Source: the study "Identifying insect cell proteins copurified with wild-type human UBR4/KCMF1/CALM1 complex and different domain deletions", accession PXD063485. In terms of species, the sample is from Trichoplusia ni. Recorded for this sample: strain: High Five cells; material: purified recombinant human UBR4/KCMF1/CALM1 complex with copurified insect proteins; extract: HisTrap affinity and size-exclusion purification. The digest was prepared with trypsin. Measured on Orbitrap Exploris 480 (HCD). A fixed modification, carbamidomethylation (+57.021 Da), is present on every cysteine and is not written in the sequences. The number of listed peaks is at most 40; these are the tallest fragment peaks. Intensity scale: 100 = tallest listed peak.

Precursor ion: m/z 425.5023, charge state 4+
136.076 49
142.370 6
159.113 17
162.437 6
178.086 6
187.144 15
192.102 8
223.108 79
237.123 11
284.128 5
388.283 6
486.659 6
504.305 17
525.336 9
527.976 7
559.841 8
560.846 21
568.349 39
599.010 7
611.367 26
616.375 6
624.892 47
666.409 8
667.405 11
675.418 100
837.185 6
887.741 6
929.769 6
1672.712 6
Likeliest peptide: VSYTLSSLYRRLLK (strong, 90%)
Modifications: none
Elemental formula: C78H131N21O21
Monoisotopic mass: 1697.9828 Da
Error: -1.6 ppm
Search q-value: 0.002
Source protein: Uncharacterized protein LOC113505154 (LOC113505206, A0A7E5WTX0)
Species: Trichoplusia ni
Observed mass: 1697.980 Da
Interpreted peaks:
136.076 49 Imm-Y
142.370 6 unknown
159.113 17 a2
162.437 6 unknown
178.086 6 unknown
187.144 15 y3++
192.102 8 unknown
223.108 79 unknown
237.123 11 unknown
284.128 5 unknown
388.283 6 unknown
486.659 6 unknown
504.305 17 unknown
525.336 9 unknown
527.976 7 unknown
559.841 8 y9-NH3++
560.846 21 unknown
568.349 39 y9++
599.010 7 unknown
611.367 26 unknown
616.375 6 y10-NH3++
624.892 47 y10++
666.409 8 y11-H2O++
667.405 11 unknown
675.418 100 y11++
837.185 6 unknown
887.741 6 unknown
929.769 6 unknown
1672.712 6 unknown